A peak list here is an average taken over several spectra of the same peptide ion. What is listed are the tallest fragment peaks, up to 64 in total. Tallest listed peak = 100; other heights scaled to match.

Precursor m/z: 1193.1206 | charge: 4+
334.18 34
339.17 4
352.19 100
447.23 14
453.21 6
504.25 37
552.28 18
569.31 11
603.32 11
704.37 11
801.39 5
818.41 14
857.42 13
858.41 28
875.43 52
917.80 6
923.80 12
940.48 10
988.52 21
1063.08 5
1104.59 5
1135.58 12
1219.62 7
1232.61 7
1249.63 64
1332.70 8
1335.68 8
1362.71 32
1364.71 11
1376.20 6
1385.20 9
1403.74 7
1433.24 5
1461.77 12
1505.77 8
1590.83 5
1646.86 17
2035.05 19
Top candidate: QVQNVSYGTIVN[Deamidated]VRPVQIQGGDDSNVIGAIGGAVLGGFLGNTVGGGTGR
Probability correct: 55%
Competing matches: QVQNVSYGTIVNVRPVQIQGGDDSN[Deamidated]VIGAIGGAVLGGFLGNTVGGGTGR (prob. 25%); QVQN[Deamidated]VSYGTIVNVRPVQIQGGDDSNVIGAIGGAVLGGFLGNTVGGGTGR (prob. 5%)
The site of the modification is ambiguous.
Explained peaks, taking the likeliest candidate:
| m/z | ion |
|---|---|
| 447.23 | y5 |
| 504.25 | y6 +G |
| 603.32 | y7 +V |
| 704.37 | y8 +T |
| 818.41 | y9 +N |
| 875.43 | y10 +G |
| 988.52 | y11 +L |
| 1135.58 | y12 +F |
| 1249.63 | y14 +GG |
| 1362.71 | y15 +L |
| 1461.77 | y16 +V |
| 1646.86 | y19 +GGA |
| 569.31 | b5 |
| 1063.08 | b19²⁺ |
| 1385.20 | b26²⁺ |
| 1505.77 | b29²⁺ +IGA |
| 1590.83 | b31²⁺ +IG |
| 857.42 | y10-H2O |
| 1232.61 | y14-NH3 |
| 339.17 | b3-NH3 |
| 453.21 | b4-NH3 |
| 552.28 | b5-NH3 |
| 801.39 | b7-H2O |
| 858.41 | b8-H2O |
| 1376.20 | b26-H2O²⁺ |
| 1433.24 | b27-NH3²⁺ |

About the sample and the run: In terms of species, the sample is from Escherichia coli. MS/MS fragmentation: HCD.